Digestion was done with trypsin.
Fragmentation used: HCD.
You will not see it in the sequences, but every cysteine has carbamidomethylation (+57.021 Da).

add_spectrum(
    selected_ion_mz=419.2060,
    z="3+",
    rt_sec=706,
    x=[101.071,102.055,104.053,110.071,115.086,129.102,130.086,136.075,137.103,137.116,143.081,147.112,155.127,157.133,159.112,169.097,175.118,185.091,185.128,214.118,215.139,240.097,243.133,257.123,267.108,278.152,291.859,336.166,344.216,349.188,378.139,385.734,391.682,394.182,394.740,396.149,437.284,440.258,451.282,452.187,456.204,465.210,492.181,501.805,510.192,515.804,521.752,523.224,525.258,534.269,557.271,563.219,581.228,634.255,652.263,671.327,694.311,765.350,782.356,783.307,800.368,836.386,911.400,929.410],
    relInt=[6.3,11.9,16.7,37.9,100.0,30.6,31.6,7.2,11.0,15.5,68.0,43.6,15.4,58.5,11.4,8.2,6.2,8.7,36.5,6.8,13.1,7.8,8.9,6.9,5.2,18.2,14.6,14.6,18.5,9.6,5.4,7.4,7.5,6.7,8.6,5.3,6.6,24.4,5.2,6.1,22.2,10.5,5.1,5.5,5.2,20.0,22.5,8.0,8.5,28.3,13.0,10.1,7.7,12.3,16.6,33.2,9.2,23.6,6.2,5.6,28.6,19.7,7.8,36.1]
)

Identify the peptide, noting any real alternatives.
AAALEEHNAAMK [0.99]

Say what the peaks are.
147.112  y_1
278.152  y_2
349.188  y_3
534.269  y_5
671.327  y_6
336.166  y_6²⁺
800.368  y_7
929.410  y_8
465.210  y_8²⁺
521.752  y_9²⁺
557.271  y_10²⁺
143.081  b_2
214.118  b_3
836.386  b_8
129.102  y_1-H2O
130.086  y_1-NH3
782.356  y_7-H2O
391.682  y_7-H2O²⁺
911.400  y_8-H2O
456.204  y_8-H2O²⁺
115.086  a_2
157.133  AL-CO internal
185.128  AL internal
215.139  LE-CO internal
243.133  LE internal
257.123  NAA internal
267.108  EH internal
378.139  EEH-H2O internal
394.182  HNAA internal
396.149  EEH internal
452.187  EHNA internal
510.192  EEHN internal
102.055  imm E
104.053  imm M
110.071  imm H

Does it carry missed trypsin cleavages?
No missed sites.

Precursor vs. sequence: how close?
That is an error of -5.2 ppm, since the calculated m/z is 419.2082.